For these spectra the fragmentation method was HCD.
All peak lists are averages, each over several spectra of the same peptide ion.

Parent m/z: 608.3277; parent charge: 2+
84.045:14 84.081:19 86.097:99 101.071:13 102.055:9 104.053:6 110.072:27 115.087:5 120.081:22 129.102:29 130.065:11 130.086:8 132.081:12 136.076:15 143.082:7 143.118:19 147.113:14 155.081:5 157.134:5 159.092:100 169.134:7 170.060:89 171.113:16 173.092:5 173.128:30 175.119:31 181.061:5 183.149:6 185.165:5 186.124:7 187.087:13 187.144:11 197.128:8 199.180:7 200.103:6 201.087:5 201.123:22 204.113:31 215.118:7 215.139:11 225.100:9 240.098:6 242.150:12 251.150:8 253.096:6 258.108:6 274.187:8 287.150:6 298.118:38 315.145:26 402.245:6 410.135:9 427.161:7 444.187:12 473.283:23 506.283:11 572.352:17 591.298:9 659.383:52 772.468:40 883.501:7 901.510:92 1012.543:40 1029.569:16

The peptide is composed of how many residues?
It has 10 residues.

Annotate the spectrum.
W immonium (159.092), L/I immonium (86.097), y8 (901.510), y6 (659.383), y7 (772.468), y9-NH3 (1012.543), b2-NH3 (298.118), y1 (175.119), internal-LS-CO (173.128), b2 (315.145), y4 (473.283), internal-LS (201.123), internal-VA-CO (143.118), y5 (572.352), internal-VA (171.113), y9 (1029.569), E-H2O immonium (84.045), Q immonium (101.071), b3 (444.187), y9-H2O++ (506.283), E immonium (102.055), y2 (274.187), y8-H2O (883.501), b3-NH3 (427.161), internal-QE (258.108), internal-QE-H2O (240.098), a2 (287.150), internal-AQ (200.103), y3 (402.245)

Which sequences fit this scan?
WQELSVAQVR
Confidence: 0.99

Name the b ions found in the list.
b2 and b3.

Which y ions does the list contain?
y1, y2, y3, y4, y5, y6, y7, y8 and y9.

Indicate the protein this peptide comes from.
Translocation and assembly module subunit TamB (tamB, P39321), residues 586 to 595.